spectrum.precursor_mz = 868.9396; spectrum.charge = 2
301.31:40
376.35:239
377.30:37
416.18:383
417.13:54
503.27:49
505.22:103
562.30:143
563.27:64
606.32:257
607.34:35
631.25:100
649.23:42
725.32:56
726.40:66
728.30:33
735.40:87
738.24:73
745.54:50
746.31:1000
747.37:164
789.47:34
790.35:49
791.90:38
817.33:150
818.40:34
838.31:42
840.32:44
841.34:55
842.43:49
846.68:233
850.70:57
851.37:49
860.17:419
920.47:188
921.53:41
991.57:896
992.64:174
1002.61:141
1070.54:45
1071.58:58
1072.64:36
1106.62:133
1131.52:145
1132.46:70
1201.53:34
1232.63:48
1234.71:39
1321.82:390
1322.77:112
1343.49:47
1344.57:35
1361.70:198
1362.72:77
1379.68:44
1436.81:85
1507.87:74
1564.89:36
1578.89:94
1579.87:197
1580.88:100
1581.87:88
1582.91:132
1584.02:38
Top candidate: [TMT6plex]-ADSQDAGQETEK[TMT6plex]
Match probability: 0.99
Next best: nothing close
Modifications: a TMT 6/10/11-plex tag on the N-terminus and a TMT 6/10/11-plex tag on K12
Formula: C65[13C]8H119N17[15N]2O29
Precursor error: +0.9 ppm
Source protein: A-kinase anchor protein 12 (AKAP12, Q02952)
Residues: 1585-1596
Order taken from the database: G7-Q8
Peak labels:
746.31 → b5
991.57 → y7
860.17 → prec-18^2
1321.82 → y10
416.18 → b2
606.32 → y3
376.35 → y1
1361.70 → b11
920.47 → y6
992.64 → y7 iso1
747.37 → b5 iso1
817.33 → b6
1131.52 → b9
1002.61 → b8
1106.62 → y8
1322.77 → y10 iso1
505.22 → y2
631.25 → b4
735.40 → y4
1436.81 → y11
1362.72 → b11 iso1
1132.46 → b9 iso1
417.13 → b2 iso1
503.27 → b3
1232.63 → b10
1343.49 → b11-18
921.53 → y6 iso1
301.31 → b1
1234.71 → y9
377.30 → y1 iso1
607.34 → y3 iso1
818.40 → b6 iso1
789.47 → a6
728.30 → b5-18

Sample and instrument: Source species: Homo sapiens. Proteins were proteolysed with trypsin. Fragmentation type: CID. Fragment masses are of low resolution, good to about 0.5 m/z.